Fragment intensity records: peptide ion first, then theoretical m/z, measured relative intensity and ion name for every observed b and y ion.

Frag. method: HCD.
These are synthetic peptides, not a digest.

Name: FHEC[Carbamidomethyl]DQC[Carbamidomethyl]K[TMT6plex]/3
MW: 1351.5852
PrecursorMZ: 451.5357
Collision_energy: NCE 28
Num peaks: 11
268.657 6 y2++
285.135 31 b2
287.608 1 b4++
345.121 4 b5++
376.276 100 y1
409.150 1 b6++
414.177 16 b3
536.306 47 y2
574.208 8 b4
689.235 11 b5
817.293 4 b6

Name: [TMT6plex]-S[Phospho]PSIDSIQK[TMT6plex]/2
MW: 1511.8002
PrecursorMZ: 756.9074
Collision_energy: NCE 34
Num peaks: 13
376.276 51 y1
397.169 100 b1
504.334 50 y2
558.827 4 y8++
581.253 1 b3
617.418 14 y3
704.450 70 y4
809.364 13 b5
819.477 30 y5
932.561 9 y6
1019.593 7 y7
1116.646 64 y8
1137.539 2 b8

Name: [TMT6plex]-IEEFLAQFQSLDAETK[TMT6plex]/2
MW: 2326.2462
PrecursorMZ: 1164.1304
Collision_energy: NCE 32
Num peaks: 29
343.254 35 b1
376.276 40 y1
472.297 40 b2
477.323 55 y2
601.339 70 b3
606.366 25 y3
677.403 100 y4
748.408 85 b4
792.430 35 y5
861.492 95 b5
905.514 20 y6
932.529 75 b6
992.546 45 y7
1060.588 65 b7
1120.605 30 y8
1207.656 30 b8
1267.673 50 y9
1335.715 25 b9
1395.732 35 y10
1422.747 10 b10
1466.769 50 y11
1535.831 5 b11
1579.853 20 y12
1650.858 30 b12
1721.895 5 b13
1726.921 15 y13
1850.937 10 b14
1855.964 10 y14
1985.006 10 y15

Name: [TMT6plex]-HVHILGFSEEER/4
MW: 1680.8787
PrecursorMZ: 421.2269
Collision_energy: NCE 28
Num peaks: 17
175.119 23 y1
184.118 3 b1++
302.182 100 b3++
304.162 31 y2
358.724 44 b4++
367.229 15 b1
415.266 25 b5++
417.235 3 b9+++
433.204 54 y3
443.777 68 b6++
466.298 12 b2
517.311 8 b7++
560.827 4 b8++
562.247 28 y4
603.356 25 b3
649.279 12 y5
716.440 4 b4

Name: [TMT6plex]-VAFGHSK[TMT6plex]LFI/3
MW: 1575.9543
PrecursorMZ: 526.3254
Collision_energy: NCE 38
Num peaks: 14
279.170 5 y2
329.239 10 b1
371.216 52 b5++
400.276 22 b2
414.732 55 b6++
487.305 7 y6++
515.816 2 y7++
547.344 20 b3
593.361 15 b7++
604.366 100 b4
649.903 5 b8++
741.424 3 b5
749.512 10 y4
836.544 23 y5

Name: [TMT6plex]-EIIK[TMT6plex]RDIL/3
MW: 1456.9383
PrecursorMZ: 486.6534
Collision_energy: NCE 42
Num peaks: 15
132.102 24 y1
245.186 5 y2
359.213 83 b1
360.213 12 y3
437.290 11 y5++
471.823 83 b4++
472.297 100 b2
493.832 29 y6++
516.314 7 y4
549.874 5 b5++
550.374 26 y7++
585.381 29 b3
607.387 2 b6++
873.572 2 y5
986.656 2 y6

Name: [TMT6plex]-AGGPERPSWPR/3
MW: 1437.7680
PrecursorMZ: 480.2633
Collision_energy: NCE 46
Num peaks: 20
175.119 37 y1
272.172 26 y2
301.207 14 b1
321.672 2 y5++
358.229 23 b2
399.227 11 b6++
399.722 8 y6++
415.250 100 b3
447.753 3 b7++
458.251 8 y3
491.269 6 b8++
512.303 3 b4
512.770 1 y8++
541.281 2 y9++
545.283 18 y4
569.791 3 y10++
584.309 1 b9++
641.346 16 b5
642.336 55 y5
798.437 2 y6

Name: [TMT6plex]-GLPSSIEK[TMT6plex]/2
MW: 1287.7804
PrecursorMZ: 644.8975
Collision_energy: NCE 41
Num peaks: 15
287.192 100 b1
376.276 49 y1
400.276 87 b2
445.263 2 y6++
497.328 2 b3
505.318 34 y2
584.361 9 b4
618.402 13 y3
671.393 22 b5
705.434 16 y4
784.477 10 b6
792.466 16 y5
889.519 85 y6
913.519 12 b7
1002.603 5 y7

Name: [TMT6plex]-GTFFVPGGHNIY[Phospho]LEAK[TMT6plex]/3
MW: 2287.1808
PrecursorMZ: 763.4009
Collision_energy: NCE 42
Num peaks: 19
287.192 6 b1
376.276 36 y1
388.239 17 b2
447.313 39 y2
535.308 53 b3
565.303 11 b9++
576.355 24 y3
622.325 13 b10++
678.867 2 b11++
682.376 100 b4
689.440 24 y4
781.445 67 b5
800.382 1 b12++
878.497 1 b6
932.469 13 y5
935.519 7 b7
992.540 18 b8
1045.553 5 y6
1159.596 3 y7